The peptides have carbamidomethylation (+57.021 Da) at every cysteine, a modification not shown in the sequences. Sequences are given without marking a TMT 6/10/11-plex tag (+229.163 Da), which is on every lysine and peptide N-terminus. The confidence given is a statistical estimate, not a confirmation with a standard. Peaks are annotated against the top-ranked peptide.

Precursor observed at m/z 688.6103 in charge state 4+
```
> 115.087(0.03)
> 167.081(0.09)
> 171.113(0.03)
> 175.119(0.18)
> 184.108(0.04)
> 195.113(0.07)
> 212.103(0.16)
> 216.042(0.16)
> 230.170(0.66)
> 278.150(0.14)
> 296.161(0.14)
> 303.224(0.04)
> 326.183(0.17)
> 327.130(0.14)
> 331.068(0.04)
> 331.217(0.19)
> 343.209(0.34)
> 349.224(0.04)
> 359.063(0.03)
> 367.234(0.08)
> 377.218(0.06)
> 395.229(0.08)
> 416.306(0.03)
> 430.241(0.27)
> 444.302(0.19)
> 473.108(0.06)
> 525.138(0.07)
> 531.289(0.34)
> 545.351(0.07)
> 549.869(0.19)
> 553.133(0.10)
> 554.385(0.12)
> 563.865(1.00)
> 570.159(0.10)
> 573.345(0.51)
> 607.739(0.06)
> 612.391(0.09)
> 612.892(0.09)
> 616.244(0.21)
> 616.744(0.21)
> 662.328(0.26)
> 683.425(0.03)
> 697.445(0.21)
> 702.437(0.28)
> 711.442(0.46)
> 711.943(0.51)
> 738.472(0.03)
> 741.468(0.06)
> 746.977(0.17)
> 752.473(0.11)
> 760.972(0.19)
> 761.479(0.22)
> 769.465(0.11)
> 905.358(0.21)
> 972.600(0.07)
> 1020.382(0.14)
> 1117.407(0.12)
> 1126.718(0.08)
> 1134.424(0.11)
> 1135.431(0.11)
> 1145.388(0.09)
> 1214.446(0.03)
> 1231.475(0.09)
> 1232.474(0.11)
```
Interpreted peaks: 175.12 y1 +R, 343.21 y3 +PA, 430.24 y4 +S, 531.29 y5 +T, 662.33 y6 +M, 905.36 y7 +Y[Phospho], 1020.38 y8 +D, 1134.42 y9 +N, 1231.48 y10 +P, 616.24 y10²⁺, 331.22 b1 +T, 444.30 b2 +L, 573.35 b3 +E, 769.47 b5 +PV, 1126.72 b6 +K, 563.87 b6²⁺, 612.39 b7²⁺ +P, 711.44 b9²⁺ +PT, 760.97 b10²⁺ +V, 326.18 y3-NH3, 1117.41 y9-NH3, 1214.45 y10-NH3, 702.44 b9-H2O²⁺, 303.22 a1, 416.31 a2, 545.35 a3, 741.47 a5, 184.11 internal PN-CO, 195.11 internal PP, 212.10 internal PN, 278.15 internal PPT-H2O, 296.16 internal PPT, 327.13 internal PND, 331.07 internal DY[Phospho]-CO, 359.06 internal DY[Phospho], 395.23 internal PPTV, 473.11 internal NDY[Phospho], 554.39 internal PVK, 570.16 internal PNDY[Phospho], 683.43 internal EPVK, 216.04 imm(Y(ph)), 230.17 tag ion, 612.89 b7²⁺ iso1, 616.74 y10²⁺ iso1, 711.94 b9²⁺ iso1, 761.48 b10²⁺ iso1, 1135.43 y9 iso1, 1232.47 y10 iso1
Match: TLEPVKPPTVPNDY[Phospho]MTSPAR
How sure: 99%
Close rivals: n/a
Mods: phosphorylation on Y14 | Elemental formula: C114[13C]8H198N27[15N]2O38PS | Theoretical neutral mass: 2750.4120 Da | Backbone bonds with an ion: 16 of 19 | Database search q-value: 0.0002 | Protein: Abl interactor 1 (ABI1, Q8IZP0) | Position in protein: 200-219 | Species: Homo sapiens | Order taken from the database: P4-V5, P8-T9, P18-A19

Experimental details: The sample originates from Homo sapiens. Recorded for this sample: material: epithelial cells; health: HER2-positive breast cancer; extract: phosphotyrosine immunoprecipitation and IMAC phosphopeptide enrichment. Peptides were produced with trypsin as the protease. Acquisition details: instrument Q Exactive, fragmentation HCD.